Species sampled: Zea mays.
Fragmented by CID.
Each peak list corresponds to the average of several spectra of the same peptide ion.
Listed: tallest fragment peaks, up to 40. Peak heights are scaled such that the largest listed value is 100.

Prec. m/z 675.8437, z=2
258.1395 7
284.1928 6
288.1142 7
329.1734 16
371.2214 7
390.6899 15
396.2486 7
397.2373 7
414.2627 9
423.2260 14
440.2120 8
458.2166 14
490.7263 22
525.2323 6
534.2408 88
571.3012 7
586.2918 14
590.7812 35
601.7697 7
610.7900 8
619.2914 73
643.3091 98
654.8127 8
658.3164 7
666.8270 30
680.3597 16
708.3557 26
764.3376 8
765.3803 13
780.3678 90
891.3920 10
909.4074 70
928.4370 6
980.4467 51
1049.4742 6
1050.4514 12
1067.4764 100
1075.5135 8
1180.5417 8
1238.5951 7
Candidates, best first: {"LGISAEHGYFTR": 0.99}
Mods: none | Intensity explained: 90% | Order taken from the database: T11-R12
Annotated peaks: 258.1395: internal GIS | 284.1928: b3 | 288.1142: internal SAE | 329.1734: internal GISA | 371.2214: b4 | 390.6899: y6^2+ | 423.2260: y3 | 490.7263: y8^2+ | 525.2323: y9-18^2+ | 534.2408: y9^2+ | 571.3012: b6 | 586.2918: y4 | 590.7812: y10^2+ | 619.2914: y11^2+ | 643.3091: y5 | 666.8270: precursor-18^2+ | 680.3597: a7 | 708.3557: b7 | 765.3803: b8 | 780.3678: y6 | 891.3920: y7-18 | 909.4074: y7 | 928.4370: b9 | 980.4467: y8 | 1049.4742: y9-18 | 1050.4514: y9-17 | 1067.4764: y9 | 1075.5135: b10